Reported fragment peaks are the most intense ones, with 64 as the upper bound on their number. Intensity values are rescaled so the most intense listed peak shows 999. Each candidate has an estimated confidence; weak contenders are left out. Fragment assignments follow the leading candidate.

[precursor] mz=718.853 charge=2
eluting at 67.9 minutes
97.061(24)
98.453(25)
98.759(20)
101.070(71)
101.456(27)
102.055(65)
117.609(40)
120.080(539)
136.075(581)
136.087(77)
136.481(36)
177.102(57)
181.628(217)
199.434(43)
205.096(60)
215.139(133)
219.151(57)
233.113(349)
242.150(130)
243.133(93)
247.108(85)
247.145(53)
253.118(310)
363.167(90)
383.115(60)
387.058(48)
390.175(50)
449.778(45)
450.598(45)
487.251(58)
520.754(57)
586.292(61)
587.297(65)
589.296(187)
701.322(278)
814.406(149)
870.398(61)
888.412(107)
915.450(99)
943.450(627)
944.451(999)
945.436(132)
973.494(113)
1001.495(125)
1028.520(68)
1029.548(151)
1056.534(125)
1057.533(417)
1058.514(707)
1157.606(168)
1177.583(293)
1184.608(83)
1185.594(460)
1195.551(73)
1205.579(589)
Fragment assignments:
253.118	y_2 +YA
586.292	b_5
701.322	b_6 +D
814.406	b_7 +L
943.450	b_8 +E
1056.534	b_9 +I
363.167	y_3-18
915.450	a_8
101.070	imm(Q)
102.055	imm(E)
136.075	imm(Y)
Suggested sequence: RLNSDDLEIQYA
Match probability: 99%
Modifications: none
Calculated monoisotopic mass: 1435.6943 Da
Matched intensity: 25%
Bond coverage: 6 of 11
Neutral mass: 1435.691 Da
Order not fixed by the main ion series: R1-D5, Y11-A12

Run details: The sample originates from Arabidopsis thaliana. Protease used: trypsin. Acquired on Orbitrap Fusion with HCD.